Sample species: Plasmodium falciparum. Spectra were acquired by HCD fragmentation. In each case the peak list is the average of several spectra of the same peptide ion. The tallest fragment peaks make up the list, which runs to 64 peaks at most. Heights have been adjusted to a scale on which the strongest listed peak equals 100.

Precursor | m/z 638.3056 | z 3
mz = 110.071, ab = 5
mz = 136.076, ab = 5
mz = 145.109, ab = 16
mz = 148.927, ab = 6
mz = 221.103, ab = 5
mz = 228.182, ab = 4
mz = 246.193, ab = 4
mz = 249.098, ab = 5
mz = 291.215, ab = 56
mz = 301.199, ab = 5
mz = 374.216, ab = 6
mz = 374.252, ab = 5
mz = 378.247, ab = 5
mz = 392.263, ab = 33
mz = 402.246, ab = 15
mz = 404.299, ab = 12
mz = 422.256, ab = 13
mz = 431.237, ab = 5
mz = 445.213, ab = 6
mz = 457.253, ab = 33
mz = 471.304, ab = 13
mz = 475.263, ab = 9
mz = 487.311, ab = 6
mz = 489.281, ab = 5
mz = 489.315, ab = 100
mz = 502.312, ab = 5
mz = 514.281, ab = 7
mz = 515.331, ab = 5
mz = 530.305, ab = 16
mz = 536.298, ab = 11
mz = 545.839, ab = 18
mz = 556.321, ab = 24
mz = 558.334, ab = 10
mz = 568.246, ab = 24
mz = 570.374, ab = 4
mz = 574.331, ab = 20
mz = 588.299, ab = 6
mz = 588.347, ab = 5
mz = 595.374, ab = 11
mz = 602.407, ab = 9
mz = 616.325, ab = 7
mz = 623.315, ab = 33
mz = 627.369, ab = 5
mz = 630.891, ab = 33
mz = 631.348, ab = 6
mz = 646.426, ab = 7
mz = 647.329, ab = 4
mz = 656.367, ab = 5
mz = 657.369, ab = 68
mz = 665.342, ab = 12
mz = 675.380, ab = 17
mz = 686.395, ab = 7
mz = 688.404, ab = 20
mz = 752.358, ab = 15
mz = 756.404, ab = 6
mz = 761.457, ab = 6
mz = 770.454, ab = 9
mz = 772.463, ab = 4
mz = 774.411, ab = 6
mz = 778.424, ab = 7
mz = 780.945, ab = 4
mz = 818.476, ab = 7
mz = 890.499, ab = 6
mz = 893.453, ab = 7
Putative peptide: [+144.1021]-SIYDEHMDIENMK[+144.1021], probability 99%
Elemental formula: C76[13C]6H129N19[15N]2O27S2
Theoretical neutral mass: 1911.8950 Da
Ions assigned:
m/z 110.07: imm(H)
m/z 136.08: imm(Y)
m/z 145.11: intact tag
m/z 291.22: y1
m/z 422.26: y2
m/z 445.21: b6(2+)
m/z 536.30: y3
m/z 568.25: b8(2+)
m/z 623.32: b4
m/z 647.33: y4-H2O
m/z 665.34: y4
m/z 752.36: b5
m/z 778.42: y5
m/z 893.45: y6